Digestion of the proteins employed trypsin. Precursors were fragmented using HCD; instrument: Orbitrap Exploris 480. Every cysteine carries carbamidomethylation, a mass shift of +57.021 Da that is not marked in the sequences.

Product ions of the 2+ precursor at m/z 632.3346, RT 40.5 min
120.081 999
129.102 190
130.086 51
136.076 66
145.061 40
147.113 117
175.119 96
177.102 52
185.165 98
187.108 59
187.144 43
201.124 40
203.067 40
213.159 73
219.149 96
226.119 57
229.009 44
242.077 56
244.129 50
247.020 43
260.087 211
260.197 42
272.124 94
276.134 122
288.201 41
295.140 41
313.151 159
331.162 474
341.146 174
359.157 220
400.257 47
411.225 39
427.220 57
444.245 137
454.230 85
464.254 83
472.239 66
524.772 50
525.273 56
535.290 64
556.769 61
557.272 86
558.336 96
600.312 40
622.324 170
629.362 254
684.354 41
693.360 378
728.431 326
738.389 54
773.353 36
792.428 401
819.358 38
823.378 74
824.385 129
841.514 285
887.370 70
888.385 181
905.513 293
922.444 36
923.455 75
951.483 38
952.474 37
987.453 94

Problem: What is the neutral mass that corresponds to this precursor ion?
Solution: Neutral mass = 2 × (m/z − 1.00728) = 1262.655 Da.

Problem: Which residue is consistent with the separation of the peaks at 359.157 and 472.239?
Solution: The gap is 113.082, which matches leucine or isoleucine (L/I), residue mass 113.084.

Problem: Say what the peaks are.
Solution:
mz,ion
147.11,y1
260.20,y2
464.25,y4
535.29,y5
622.32,y6
693.36,y7
792.43,y8
905.51,y9
203.07,b2
260.09,b3
359.16,b4
472.24,b5
129.10,y1-18
130.09,y1-17
400.26,y4-64
629.36,y7-64
728.43,y8-64
841.51,y9-64
242.08,b3-18
341.15,b4-18
454.23,b5-18
987.45,b11-17
331.16,a4
444.25,a5
272.12,internal N[Deamidated]GV

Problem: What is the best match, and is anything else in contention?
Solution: SN[Deamidated]GVIVASAGM[Oxidation]LK
Reliability: firm

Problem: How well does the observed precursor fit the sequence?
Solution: The computed m/z is 632.3343; the error is therefore +0.5 ppm.

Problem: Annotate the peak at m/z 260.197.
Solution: You are looking at y2 at m/z 260.197, which corresponds to the last 2 residues (LK), charge 1+.